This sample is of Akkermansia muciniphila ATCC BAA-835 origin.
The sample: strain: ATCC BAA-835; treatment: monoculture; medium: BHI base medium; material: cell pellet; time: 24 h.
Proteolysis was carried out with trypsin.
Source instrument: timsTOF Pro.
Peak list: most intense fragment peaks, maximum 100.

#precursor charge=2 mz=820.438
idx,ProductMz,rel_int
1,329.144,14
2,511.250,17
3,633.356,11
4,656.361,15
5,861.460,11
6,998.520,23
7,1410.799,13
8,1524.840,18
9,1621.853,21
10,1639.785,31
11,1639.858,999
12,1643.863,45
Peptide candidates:
1. DNVSILHEVTLGGTGK, 0.90
Mods: none | Chemical formula: C70H118N20O25 | Monoisotopic mass: 1638.8577 Da | Intensity explained: 92% | Cleavages seen: 6 of 15 | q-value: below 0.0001 | From protein: Serine acetyltransferase (Amuc_0527, B2UNZ5) | Protein positions: 198-213 | Species: Akkermansia muciniphila | Residues the ladder does not order: S4-L6, E8-V9, T10-K16
Fragment assignments:
  633.356 y7
  861.460 y9
  998.520 y10
  656.361 y13^2
  1410.799 y14
  1524.840 y15
  329.144 b3
  511.250 b5-H2O
  1639.858 p